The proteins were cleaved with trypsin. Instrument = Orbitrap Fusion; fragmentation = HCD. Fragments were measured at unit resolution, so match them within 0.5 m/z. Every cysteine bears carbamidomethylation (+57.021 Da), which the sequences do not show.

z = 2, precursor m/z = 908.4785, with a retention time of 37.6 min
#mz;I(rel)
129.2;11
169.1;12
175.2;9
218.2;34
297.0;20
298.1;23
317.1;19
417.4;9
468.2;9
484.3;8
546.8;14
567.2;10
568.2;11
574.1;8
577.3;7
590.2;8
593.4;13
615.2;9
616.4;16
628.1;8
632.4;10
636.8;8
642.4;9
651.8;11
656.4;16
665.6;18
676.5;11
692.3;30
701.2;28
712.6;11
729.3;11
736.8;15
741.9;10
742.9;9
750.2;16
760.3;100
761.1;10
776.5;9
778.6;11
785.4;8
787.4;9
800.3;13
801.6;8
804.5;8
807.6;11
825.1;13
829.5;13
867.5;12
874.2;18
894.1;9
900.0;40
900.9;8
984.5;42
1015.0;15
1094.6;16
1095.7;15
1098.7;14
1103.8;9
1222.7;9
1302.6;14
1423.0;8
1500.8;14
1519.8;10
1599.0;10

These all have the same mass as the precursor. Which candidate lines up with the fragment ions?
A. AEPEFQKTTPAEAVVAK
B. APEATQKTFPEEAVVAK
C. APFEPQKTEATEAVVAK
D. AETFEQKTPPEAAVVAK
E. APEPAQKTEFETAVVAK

E, APEPAQKTEFETAVVAK. Ion types: b and y; matched: 11 for A, 11 for B, 11 for C, 8 for D and 13 for E.

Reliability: 0.99
Fragment ions: 129.2 is y1-H2O, 169.1 is b2, 218.2 is y2, 298.1 is b3, 317.1 is y3, 577.3 is b6-NH3, 760.3 is y14^2+, 1094.6 is y10, 1222.7 is y11, 1500.8 is y14-H2O, 1599.0 is b15